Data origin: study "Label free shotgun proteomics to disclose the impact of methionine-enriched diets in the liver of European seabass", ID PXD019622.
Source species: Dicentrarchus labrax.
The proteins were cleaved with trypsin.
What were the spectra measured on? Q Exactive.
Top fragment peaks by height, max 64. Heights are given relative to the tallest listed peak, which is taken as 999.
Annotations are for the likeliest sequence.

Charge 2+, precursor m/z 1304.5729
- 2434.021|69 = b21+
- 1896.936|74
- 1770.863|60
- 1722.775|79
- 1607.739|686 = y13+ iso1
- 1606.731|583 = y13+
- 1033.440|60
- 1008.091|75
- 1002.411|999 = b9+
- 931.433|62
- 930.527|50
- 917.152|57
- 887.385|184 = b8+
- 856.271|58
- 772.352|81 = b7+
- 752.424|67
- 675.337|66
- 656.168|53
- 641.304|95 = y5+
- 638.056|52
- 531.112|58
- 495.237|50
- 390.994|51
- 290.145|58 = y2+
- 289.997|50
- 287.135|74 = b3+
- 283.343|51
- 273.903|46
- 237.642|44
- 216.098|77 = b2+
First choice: SQAVDRDDDPNFFTMVEGFFDR
How sure: fairly confident
Alternative assignments: none in contention
Monoisotopic mass: 2607.1336 Da | Precursor error: -0.9 ppm | Intensity explained: 71% | Bond coverage: 8 of 21 | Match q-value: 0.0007 | From protein: Glutamate dehydrogenase 1, mitochondrial (LOC127361278, A0A8P4K0K0) | Protein positions: 43-64 | Precursor neutral mass: 2607.131 Da | Cleavage: one end was not made by the enzyme | Residues whose order the peaks leave open: S1-Q2, V4-D7, P10-E17, G18-F20